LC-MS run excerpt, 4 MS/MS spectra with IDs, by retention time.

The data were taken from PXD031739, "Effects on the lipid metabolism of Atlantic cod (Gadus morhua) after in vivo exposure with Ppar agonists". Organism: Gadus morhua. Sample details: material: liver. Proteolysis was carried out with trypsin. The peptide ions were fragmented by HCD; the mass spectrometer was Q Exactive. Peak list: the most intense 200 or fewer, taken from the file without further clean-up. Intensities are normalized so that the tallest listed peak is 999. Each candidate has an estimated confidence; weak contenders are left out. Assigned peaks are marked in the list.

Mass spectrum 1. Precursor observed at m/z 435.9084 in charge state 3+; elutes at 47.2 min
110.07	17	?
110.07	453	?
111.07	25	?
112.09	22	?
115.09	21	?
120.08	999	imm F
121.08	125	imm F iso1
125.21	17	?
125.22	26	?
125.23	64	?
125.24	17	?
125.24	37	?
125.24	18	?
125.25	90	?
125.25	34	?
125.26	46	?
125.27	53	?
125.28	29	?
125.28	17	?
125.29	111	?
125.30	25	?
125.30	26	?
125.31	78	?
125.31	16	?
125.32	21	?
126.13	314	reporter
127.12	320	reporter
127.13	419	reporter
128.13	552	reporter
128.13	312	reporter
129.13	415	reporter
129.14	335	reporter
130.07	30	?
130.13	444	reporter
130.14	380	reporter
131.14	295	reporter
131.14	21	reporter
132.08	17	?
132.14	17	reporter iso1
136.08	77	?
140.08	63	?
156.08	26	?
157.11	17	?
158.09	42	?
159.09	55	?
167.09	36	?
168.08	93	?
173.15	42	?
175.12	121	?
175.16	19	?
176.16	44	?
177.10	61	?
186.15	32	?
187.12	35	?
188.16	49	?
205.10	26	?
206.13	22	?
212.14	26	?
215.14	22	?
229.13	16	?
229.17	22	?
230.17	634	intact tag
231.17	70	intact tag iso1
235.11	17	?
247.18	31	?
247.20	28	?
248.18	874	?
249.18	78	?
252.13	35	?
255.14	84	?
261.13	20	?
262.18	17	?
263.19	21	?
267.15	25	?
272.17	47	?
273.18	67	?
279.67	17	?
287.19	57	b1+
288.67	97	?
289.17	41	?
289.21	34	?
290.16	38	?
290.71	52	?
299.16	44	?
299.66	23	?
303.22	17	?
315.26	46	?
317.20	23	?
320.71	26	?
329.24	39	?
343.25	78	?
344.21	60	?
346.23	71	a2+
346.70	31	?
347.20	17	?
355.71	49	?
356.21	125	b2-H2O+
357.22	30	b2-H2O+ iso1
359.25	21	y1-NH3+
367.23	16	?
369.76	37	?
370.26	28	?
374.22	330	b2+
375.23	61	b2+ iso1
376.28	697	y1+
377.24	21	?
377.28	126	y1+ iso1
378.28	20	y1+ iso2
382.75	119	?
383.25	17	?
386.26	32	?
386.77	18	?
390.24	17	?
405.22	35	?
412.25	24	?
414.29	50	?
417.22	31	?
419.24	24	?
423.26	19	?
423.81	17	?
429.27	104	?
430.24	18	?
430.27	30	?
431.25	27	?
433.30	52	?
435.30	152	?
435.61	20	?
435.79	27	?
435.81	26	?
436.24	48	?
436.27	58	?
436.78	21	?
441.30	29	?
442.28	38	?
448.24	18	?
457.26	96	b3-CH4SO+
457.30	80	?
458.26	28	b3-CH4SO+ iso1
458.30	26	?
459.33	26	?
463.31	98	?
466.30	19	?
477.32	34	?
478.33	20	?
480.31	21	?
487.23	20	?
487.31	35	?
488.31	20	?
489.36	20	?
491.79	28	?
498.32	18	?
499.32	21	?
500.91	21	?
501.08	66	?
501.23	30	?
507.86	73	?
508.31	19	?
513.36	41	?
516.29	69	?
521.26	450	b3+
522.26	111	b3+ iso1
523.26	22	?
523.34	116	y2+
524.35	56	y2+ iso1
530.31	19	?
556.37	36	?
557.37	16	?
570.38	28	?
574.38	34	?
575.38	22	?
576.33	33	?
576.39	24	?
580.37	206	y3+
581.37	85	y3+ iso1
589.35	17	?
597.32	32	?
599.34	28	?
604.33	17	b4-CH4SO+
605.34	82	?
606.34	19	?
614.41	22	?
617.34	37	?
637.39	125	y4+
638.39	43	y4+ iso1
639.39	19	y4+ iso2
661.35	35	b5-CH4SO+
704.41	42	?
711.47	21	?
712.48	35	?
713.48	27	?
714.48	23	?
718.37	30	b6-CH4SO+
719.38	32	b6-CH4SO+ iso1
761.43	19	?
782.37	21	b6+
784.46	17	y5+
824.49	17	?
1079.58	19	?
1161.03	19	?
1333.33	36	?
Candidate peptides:
- (tmt)-GSM(ox)FGGFK(tmt) as its M+1 isotope (prob. 99%)
Calculated monoisotopic mass: 1303.7000 Da
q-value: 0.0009

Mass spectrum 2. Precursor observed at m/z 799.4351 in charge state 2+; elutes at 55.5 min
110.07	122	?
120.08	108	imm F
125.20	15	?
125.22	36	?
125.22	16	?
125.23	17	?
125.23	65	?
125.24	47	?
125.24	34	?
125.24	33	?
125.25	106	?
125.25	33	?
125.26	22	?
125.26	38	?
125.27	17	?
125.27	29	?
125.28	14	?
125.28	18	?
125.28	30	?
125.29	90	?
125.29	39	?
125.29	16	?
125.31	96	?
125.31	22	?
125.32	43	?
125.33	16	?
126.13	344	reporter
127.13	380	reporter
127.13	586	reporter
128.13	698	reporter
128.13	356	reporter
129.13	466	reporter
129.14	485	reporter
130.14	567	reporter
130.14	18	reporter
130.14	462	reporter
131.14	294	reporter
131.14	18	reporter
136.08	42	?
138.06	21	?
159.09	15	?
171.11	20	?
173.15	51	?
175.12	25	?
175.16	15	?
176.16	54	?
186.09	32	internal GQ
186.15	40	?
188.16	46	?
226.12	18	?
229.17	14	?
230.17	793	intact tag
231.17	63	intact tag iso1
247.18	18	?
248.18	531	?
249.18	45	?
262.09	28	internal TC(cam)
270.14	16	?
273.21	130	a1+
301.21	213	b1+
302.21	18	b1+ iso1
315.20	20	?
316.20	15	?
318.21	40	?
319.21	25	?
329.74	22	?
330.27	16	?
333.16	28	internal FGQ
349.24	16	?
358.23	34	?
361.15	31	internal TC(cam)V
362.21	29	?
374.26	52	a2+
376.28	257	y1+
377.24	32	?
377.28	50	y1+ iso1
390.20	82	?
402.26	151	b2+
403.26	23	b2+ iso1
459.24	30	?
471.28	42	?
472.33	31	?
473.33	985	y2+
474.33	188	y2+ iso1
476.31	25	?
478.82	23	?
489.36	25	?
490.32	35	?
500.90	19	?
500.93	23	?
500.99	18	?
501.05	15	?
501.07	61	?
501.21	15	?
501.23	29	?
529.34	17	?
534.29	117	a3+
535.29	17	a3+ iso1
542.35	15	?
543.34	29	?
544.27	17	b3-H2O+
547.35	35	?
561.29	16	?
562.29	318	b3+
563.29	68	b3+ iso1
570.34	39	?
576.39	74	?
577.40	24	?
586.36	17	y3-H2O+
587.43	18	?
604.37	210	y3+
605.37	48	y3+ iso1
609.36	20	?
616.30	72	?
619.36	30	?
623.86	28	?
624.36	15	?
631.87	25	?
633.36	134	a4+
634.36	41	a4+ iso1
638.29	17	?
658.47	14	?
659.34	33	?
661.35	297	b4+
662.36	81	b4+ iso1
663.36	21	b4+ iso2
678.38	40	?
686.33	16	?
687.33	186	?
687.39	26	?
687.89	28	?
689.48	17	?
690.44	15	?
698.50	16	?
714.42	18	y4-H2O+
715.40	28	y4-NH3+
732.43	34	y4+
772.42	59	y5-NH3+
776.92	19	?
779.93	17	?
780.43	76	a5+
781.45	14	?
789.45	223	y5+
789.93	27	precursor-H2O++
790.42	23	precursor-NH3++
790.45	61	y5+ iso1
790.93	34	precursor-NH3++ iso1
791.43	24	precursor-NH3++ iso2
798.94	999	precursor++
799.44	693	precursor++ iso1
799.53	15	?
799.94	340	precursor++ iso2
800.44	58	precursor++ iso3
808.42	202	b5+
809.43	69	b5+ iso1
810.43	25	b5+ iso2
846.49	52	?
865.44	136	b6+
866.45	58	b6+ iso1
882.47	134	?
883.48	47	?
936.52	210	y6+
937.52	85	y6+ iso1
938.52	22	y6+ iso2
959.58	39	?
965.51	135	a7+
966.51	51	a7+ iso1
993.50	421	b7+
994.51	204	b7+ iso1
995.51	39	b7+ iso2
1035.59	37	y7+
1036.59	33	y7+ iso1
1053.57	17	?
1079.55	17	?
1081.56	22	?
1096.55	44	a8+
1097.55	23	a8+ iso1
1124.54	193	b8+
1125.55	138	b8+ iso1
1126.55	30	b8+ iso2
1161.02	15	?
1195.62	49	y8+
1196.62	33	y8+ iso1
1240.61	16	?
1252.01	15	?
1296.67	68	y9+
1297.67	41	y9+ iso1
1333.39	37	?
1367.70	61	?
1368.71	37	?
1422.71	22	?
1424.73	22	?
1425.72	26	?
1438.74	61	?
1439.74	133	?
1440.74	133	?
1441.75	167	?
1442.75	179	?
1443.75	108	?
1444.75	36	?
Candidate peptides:
- (tmt)-ATC(cam)VFGQMPK(tmt) as its M+1 isotope (prob. 99%)
Calculated monoisotopic mass: 1595.8570 Da
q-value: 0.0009

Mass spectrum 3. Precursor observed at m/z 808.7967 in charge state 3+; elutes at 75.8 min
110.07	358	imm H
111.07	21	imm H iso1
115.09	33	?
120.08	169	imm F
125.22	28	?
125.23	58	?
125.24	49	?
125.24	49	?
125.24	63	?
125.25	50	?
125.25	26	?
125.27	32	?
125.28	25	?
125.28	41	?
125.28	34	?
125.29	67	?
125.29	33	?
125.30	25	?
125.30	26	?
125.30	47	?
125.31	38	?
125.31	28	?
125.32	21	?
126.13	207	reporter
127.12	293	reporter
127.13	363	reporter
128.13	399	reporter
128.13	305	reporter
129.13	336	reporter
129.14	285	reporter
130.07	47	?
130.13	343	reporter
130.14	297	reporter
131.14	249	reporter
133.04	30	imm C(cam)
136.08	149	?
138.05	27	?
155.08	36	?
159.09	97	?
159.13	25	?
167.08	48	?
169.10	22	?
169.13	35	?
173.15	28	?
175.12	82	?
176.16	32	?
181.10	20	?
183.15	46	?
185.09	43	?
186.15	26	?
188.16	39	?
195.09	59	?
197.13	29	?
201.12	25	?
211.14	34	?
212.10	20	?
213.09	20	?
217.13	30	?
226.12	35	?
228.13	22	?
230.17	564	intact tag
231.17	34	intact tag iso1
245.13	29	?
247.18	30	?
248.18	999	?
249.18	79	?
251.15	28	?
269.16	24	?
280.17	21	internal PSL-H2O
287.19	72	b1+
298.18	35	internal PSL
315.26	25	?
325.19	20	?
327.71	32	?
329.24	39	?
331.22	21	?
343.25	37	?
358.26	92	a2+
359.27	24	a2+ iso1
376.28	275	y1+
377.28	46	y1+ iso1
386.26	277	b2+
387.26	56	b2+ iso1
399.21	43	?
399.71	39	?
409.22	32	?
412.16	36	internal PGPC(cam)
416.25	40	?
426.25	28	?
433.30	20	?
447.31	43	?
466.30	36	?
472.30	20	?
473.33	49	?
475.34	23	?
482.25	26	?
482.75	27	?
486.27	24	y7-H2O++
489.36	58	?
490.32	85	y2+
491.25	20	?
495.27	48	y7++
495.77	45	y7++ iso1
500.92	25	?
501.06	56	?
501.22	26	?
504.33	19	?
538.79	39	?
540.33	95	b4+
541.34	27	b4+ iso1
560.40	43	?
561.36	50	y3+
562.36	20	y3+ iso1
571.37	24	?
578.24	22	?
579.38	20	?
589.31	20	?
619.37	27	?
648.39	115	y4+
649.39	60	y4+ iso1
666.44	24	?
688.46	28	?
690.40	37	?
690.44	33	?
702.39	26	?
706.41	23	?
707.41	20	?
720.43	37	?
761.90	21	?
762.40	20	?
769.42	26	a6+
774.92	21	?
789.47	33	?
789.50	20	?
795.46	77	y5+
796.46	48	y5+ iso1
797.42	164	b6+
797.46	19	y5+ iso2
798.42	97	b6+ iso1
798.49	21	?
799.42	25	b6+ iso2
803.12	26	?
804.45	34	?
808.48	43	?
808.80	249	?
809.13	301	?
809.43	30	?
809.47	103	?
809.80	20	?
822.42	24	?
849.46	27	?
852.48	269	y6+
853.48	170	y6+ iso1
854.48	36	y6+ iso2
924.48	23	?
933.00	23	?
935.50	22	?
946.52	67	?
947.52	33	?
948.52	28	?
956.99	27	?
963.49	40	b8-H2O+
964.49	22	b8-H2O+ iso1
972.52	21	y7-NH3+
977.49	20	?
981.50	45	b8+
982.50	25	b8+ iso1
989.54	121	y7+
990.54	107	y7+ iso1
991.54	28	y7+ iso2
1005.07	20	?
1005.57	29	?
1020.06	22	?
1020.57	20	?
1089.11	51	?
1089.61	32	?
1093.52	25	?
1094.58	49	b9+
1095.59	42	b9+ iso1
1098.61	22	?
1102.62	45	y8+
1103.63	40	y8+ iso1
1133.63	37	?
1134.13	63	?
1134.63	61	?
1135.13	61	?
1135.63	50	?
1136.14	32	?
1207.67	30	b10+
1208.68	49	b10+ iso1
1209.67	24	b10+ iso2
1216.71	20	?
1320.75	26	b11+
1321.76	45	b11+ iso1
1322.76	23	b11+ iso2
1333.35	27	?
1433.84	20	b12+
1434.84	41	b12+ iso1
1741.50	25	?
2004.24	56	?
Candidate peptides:
- (tmt)-GVPGPC(cam)PSLLLLHGFSANK(tmt) as its M+2 isotope (prob. 99%)
Calculated monoisotopic mass: 2421.3608 Da
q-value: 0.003

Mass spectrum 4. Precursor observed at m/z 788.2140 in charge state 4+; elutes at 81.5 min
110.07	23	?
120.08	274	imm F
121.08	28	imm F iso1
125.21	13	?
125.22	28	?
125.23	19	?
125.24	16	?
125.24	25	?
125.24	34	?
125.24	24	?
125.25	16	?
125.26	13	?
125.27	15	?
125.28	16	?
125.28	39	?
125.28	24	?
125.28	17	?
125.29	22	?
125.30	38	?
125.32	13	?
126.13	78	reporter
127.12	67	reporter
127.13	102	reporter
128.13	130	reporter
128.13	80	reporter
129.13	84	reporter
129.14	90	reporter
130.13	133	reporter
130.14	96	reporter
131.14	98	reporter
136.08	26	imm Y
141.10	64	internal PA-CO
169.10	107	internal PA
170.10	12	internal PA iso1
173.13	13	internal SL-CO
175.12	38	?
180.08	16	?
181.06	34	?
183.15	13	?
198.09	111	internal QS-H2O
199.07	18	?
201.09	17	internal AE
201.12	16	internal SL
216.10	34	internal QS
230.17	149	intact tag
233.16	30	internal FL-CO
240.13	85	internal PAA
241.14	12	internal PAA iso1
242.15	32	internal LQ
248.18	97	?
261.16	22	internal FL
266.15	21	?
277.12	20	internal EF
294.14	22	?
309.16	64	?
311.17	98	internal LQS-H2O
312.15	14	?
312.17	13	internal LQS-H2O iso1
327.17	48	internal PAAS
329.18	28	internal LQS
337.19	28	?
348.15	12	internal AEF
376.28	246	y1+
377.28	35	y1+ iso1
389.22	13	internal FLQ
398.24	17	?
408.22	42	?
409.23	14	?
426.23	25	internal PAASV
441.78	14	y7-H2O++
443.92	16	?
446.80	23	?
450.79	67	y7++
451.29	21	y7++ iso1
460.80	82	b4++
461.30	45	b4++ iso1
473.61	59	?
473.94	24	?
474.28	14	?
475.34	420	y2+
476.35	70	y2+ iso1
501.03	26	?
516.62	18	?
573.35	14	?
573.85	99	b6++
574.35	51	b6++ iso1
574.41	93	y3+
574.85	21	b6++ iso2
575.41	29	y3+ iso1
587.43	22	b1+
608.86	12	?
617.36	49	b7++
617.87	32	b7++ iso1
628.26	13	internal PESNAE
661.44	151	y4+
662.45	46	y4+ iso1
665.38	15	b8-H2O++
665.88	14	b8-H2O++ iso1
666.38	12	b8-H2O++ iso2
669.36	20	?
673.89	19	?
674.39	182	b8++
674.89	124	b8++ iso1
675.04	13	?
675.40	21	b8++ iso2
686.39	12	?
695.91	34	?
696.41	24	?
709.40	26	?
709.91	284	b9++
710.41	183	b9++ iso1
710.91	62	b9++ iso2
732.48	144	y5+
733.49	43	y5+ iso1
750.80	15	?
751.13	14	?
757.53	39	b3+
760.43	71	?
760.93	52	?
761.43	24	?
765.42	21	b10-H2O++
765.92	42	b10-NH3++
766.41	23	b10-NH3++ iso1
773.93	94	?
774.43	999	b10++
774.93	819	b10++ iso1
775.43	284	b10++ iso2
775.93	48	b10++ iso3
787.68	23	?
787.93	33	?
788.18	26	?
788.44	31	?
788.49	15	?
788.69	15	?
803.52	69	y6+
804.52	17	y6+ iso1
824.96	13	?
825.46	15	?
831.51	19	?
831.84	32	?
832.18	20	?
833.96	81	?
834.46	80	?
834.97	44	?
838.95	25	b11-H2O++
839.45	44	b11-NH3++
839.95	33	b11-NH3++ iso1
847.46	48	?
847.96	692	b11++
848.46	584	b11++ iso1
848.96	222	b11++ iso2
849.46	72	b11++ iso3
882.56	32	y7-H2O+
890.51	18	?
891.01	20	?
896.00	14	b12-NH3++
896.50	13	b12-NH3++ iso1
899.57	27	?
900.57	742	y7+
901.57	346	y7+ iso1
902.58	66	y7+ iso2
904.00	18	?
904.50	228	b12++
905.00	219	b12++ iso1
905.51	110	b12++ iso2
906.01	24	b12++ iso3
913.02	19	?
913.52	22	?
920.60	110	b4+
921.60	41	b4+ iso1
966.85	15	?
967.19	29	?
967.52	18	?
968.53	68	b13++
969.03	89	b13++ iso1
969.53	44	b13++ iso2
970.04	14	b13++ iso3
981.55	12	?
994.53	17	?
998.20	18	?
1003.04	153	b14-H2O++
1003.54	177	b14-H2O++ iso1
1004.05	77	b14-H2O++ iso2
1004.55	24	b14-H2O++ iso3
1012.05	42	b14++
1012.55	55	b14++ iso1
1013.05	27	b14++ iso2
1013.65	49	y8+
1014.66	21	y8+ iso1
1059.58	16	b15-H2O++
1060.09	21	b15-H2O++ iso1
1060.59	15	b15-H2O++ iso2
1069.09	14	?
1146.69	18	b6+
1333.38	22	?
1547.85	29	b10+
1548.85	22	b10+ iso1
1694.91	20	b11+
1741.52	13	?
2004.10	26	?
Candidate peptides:
- (tmt)-K(tmt)GLYPESNAEFLQSLIPAASVVK(tmt) as its M+1 isotope (prob. 99%)
Calculated monoisotopic mass: 3147.8152 Da
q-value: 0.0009